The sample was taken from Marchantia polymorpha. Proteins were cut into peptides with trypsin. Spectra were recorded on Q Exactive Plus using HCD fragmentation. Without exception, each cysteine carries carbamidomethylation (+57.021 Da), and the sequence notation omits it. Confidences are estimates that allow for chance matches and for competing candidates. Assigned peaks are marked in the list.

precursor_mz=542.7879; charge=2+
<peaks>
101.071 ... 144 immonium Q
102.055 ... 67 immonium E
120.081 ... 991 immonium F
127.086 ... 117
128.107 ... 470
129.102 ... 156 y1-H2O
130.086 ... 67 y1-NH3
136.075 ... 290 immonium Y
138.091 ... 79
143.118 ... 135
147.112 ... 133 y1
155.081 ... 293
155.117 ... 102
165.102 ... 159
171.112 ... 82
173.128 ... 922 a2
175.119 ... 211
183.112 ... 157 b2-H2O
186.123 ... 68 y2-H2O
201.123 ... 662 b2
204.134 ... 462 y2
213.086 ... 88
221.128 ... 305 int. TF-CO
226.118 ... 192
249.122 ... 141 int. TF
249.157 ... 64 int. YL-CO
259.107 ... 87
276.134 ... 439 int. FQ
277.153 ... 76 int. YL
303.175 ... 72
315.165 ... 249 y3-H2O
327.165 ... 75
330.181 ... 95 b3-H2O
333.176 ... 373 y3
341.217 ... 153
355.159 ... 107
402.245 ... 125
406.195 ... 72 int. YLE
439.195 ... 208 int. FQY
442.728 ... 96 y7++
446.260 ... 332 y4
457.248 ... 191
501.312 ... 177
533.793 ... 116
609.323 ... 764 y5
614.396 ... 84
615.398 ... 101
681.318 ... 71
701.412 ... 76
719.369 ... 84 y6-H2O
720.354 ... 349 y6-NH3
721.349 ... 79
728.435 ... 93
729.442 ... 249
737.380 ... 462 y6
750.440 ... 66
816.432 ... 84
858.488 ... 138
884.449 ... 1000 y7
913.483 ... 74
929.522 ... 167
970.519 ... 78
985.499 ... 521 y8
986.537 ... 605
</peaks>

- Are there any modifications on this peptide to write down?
  No modification to report.

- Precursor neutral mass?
  It comes to 1083.561 Da, via (m/z − 1.00728) × 2.

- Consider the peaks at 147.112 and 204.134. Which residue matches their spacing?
  The observed gap, 57.022, agrees with the residue mass of glycine (G), 57.021.

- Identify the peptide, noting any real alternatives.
  VTFQYLEGK
Est. probability: 99%

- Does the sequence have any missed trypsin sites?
  None.

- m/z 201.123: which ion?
  m/z 201.123, ion b2, the first 2 residues (VT), charge 1+.

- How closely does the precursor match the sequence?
  By calculation the m/z is 542.7873, which means an error of +1.1 ppm.